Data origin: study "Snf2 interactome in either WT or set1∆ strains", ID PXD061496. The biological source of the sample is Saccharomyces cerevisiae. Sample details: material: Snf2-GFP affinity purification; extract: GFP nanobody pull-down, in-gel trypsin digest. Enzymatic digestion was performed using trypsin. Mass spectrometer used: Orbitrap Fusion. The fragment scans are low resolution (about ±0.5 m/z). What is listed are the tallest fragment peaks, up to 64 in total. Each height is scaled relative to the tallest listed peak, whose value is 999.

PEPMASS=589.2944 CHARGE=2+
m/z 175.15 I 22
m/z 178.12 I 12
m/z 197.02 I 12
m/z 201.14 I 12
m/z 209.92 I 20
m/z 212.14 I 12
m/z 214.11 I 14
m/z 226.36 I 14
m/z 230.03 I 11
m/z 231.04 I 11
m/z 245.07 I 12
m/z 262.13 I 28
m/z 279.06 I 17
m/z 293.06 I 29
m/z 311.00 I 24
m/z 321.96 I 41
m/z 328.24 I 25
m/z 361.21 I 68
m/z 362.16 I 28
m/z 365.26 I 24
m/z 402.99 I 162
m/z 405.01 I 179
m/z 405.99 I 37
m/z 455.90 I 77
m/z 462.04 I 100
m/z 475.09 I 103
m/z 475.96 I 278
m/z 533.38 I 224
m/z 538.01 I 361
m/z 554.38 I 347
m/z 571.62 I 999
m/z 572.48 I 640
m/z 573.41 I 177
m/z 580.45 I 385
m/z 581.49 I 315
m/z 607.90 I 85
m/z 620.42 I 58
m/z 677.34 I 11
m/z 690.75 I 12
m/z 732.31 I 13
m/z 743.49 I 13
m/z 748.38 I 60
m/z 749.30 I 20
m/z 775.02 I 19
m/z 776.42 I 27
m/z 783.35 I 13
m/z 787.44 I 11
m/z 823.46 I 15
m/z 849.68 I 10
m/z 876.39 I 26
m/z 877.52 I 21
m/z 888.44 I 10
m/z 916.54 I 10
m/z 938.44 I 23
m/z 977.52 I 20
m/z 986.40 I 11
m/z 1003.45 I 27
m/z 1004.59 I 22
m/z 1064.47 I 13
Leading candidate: ISTQQSD(+57.02)VSR
Match confidence: 40%
Other possibilities: anything else [60%]
Neutral mass: 1176.574 Da
Identified fragments: 175.15 [y_1], 262.13 [y_2], 361.21 [y_3], 533.38 [y_4], 580.45 [parent-H2O^2], 620.42 [y_5], 748.38 [y_6], 749.30 [y_6 M+1], 876.39 [y_7], 1003.45 [b_9], 1004.59 [b_9 M+1]